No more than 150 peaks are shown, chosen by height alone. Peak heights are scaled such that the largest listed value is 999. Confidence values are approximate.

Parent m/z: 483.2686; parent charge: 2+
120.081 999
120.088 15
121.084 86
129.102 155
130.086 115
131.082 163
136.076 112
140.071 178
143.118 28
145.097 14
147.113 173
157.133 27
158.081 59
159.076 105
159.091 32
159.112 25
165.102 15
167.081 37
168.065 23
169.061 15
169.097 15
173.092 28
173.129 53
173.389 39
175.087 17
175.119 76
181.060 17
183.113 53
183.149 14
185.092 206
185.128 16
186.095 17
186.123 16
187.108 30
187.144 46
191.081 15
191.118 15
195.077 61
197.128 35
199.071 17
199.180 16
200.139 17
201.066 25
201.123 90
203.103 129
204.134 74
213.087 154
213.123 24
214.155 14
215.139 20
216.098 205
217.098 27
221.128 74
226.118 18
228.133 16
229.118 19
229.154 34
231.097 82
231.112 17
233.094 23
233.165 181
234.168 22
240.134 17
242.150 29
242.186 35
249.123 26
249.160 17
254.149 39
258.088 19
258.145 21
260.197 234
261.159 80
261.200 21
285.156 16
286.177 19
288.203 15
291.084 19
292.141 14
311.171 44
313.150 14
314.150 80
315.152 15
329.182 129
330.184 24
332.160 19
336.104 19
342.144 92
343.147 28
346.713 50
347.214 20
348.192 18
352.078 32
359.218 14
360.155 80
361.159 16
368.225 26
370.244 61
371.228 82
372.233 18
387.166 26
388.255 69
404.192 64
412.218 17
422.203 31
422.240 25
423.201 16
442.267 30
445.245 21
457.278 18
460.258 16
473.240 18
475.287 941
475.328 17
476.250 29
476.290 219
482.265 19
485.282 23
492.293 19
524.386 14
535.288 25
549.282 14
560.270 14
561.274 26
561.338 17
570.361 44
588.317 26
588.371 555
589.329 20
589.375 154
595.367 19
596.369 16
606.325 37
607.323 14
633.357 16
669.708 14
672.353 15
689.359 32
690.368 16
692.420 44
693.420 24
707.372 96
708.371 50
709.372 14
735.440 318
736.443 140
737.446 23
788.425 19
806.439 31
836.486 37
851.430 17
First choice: ETFLSQLK [almost certain, 99%]
Modified residues: none; Bonds covered: 7 of 7; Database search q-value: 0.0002; Measured neutral mass: 964.523 Da; Residues whose order the peaks leave open: none
Peak identities: 120.08: immonium F; 121.08: immonium F M+1; 129.10: y1-H2O; 130.09: y1-NH3; 147.11: y1; 173.13: int LS-CO; 183.11: int LS-H2O; 201.12: int LS; 203.10: a2; 213.09: b2-H2O; 214.16: int QL-CO; 216.10: int SQ; 221.13: int TF-CO; 231.10: b2; 231.11: int TF-H2O; 233.17: int FL-CO; 234.17: int FL-CO M+1; 242.15: int QL; 242.19: y2-H2O; 249.12: int TF; 260.20: y2; 261.16: int FL; 261.20: y2 M+1; 286.18: y5-NH3(2+); 311.17: int LSQ-H2O; 329.18: int LSQ; 330.18: int FLS-H2O; 348.19: int FLS; 359.22: y6-H2O(2+); 360.16: b3-H2O; 361.16: b3-H2O M+1; 368.23: y6(2+); 370.24: y3-H2O; 371.23: y3-NH3; 372.23: y3-NH3 M+1; 388.26: y3; 442.27: int LSQL; 457.28: y4-H2O; 473.24: b4-H2O; 475.29: y4; 476.25: int FLSQ; 476.29: y4 M+1; 560.27: b5-H2O; 570.36: y5-H2O; 588.37: y5; 589.38: y5 M+1; 735.44: y6; 736.44: y6 M+1; 737.45: y6 M+2; 836.49: y7

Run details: Label-free metaproteomics of stool microbes from healthy volunteers and ulcerative colitis patients, run in parallel with 16S rRNA sequencing, to find proteins differing between the groups. A subset of samples was also enriched with a biotinylated fluorophosphonate probe to profile active serine hydrolases. The sample: organism: human gut microbiota; material: fecal microbes (stool). Protease used: trypsin. Run on Orbitrap Fusion, fragmented with HCD.